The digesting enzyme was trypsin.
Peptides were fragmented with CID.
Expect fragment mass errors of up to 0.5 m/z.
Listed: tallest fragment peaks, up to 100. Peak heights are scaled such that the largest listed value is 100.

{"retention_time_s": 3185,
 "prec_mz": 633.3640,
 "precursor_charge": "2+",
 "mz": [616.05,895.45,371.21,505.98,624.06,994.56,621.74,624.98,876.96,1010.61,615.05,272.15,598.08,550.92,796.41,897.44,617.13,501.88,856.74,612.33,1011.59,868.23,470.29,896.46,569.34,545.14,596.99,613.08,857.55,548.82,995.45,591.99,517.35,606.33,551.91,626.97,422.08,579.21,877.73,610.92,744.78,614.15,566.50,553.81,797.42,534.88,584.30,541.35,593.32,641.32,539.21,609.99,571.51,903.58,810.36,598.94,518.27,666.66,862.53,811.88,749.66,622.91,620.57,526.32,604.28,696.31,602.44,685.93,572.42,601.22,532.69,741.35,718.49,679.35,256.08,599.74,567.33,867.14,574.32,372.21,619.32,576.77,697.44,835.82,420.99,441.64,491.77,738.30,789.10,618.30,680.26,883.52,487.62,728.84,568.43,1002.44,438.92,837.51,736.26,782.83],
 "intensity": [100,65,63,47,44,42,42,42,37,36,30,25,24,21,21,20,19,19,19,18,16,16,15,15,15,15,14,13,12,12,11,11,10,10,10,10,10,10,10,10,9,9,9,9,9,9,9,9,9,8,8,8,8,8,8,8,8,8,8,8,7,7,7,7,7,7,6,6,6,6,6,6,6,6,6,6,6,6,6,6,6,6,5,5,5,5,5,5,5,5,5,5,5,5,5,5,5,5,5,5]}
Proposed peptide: (ac)-AAAPATTAVVVPR (99%)
Elemental formula: C56H96N16O17; Precursor error: -0.4 ppm; Backbone bonds with an ion: 7 of 12; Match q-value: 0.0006; Precursor neutral mass: 1264.713 Da
Fragment annotation:
272.15,y2 +PR
371.21,y3 +V
470.29,y4 +V
569.34,y5 +V
741.35,y7 +TA
1010.61,y10 +PAT
505.98,y10 2+
541.35,y11 2+ +A
256.08,b3 +(ac)-AAA
796.41,b9
895.45,b10 +V
994.56,b11 +V
679.35,b8-H2O
624.06,precursor-H2O 2+
372.21,y3 iso1
797.42,b9 iso1
995.45,b11 iso1
1011.59,y10 iso1